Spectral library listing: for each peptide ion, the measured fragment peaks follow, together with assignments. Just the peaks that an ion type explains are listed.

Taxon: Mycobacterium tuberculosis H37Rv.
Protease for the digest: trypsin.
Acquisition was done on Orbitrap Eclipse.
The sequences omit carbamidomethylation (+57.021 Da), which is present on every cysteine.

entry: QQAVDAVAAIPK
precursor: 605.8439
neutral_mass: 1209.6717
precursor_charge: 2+
moz: [129.102,130.086,147.113,226.156,239.114,240.099,244.166,257.124,311.136,357.252,410.207,499.326,524.248,596.277,596.837,669.432,694.356,695.346,765.392,784.459,836.428,883.524,954.565]
abundance: [23,11,34,16,12,47,100,9,54,8,10,11,7,12,32,16,10,9,13,43,38,15,20]
assignment: ["y1-H2O","y1-NH3","y1","y2-H2O","b2-H2O","b2-NH3","y2","b2","b3-NH3","y3","b4-NH3","y5","b5-H2O","b6-NH3","precursor-H2O²⁺","y7","b7-H2O","b7-NH3","b8-H2O","y8","b9-H2O","y9","y10"]
Conf.: almost certain